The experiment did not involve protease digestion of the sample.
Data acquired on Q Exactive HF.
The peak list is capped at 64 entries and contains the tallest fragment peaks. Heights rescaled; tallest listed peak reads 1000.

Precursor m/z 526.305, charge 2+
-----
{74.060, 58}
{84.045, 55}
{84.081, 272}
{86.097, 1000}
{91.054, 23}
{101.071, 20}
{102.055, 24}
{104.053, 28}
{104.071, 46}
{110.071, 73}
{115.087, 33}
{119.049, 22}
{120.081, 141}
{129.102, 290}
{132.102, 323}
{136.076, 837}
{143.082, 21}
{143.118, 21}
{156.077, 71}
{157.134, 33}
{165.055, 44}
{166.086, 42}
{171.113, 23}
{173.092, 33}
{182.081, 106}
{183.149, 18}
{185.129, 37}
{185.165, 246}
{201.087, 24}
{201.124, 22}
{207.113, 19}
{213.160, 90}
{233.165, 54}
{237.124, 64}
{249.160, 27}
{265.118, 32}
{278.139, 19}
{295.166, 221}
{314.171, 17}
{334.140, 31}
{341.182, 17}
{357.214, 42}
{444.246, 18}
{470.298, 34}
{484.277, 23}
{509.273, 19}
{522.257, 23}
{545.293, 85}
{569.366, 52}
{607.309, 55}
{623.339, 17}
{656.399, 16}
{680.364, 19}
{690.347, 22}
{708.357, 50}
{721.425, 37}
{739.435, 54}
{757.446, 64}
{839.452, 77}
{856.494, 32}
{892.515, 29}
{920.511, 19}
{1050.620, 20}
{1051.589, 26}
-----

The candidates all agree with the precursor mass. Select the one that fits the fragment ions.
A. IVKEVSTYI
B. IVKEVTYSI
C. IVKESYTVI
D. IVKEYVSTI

IVKEVSTYI, option A.

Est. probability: 99%
Peak identities: {"132.102": "y1", "295.166": "y2", "839.452": "y7", "213.160": "b2", "470.298": "b4", "569.366": "b5", "656.399": "b6", "757.446": "b7", "920.511": "b8", "739.435": "b7-H2O", "185.165": "a2", "892.515": "a8", "237.124": "internal TY-CO", "265.118": "internal TY", "357.214": "internal VKE", "444.246": "internal KEVS", "74.060": "imm T", "84.045": "imm E-H2O", "84.081": "imm K-NH3", "86.097": "imm L/I", "102.055": "imm E", "136.076": "imm Y"}